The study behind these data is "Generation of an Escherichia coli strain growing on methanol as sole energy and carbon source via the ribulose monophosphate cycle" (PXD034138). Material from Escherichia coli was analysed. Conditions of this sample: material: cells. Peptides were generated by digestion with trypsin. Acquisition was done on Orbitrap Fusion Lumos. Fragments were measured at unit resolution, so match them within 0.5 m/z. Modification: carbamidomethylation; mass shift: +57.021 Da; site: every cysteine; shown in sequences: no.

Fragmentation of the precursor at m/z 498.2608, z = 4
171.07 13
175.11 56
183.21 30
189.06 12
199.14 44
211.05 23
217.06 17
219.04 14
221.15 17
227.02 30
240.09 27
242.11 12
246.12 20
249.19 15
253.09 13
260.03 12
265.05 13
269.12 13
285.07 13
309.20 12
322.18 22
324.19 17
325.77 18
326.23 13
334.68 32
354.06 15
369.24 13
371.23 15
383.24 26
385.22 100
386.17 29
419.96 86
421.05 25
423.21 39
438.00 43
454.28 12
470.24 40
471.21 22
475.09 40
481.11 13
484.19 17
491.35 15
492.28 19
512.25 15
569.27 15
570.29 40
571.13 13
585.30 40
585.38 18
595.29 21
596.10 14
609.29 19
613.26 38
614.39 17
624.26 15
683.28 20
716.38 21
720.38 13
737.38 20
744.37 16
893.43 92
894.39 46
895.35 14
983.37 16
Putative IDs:
1) SEKYIVTWDMLQIHAR: 99%
PTMs: none
Backbone bonds with an ion: 9 of 15
Source protein: Xanthine-guanine phosphoribosyltransferase (gpt, P0A9M6)
Residues: 2-17
What each peak is: 175.11 y1; 189.06 a2; 199.14 b2-18; 217.06 b2; 246.12 y2; 383.24 y3; 492.28 y8^2; 585.30 y9^2; 624.26 y5; 720.38 b6; 737.38 y6; 983.37 y8